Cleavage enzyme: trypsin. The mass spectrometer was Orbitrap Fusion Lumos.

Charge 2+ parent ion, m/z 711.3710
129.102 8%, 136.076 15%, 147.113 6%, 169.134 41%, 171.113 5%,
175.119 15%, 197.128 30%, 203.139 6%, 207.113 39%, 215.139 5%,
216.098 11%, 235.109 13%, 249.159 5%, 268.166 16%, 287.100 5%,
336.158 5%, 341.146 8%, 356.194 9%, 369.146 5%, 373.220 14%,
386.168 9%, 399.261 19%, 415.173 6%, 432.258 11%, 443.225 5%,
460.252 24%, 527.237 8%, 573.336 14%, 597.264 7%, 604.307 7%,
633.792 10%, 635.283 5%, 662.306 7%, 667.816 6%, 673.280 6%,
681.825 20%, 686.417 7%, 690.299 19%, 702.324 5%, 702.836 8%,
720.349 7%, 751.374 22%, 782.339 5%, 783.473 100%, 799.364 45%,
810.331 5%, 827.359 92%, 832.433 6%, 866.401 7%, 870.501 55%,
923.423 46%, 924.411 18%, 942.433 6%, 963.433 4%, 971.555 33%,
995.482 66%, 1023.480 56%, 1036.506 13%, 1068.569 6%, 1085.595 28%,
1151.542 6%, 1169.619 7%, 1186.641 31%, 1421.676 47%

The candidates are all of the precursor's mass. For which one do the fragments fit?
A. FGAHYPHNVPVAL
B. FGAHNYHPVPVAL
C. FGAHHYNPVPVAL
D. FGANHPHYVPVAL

B - FGAHNYHPVPVAL. b and y ion matches: 4 for A, 7 for B, 5 for C and 5 for D.

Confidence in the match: firm
Assignments: 827.359 -> b7+; 995.482 -> a9+; 1023.480 -> b9+; 799.364 -> a7+; 399.261 -> y4+; 690.299 -> b6+; 924.411 -> b8+; 268.166 -> int. PVA; 136.076 -> imm. Y; 527.237 -> b5+; 662.306 -> a6+; 203.139 -> y2+; 415.173 -> int. HNY; 810.331 -> b7-NH3+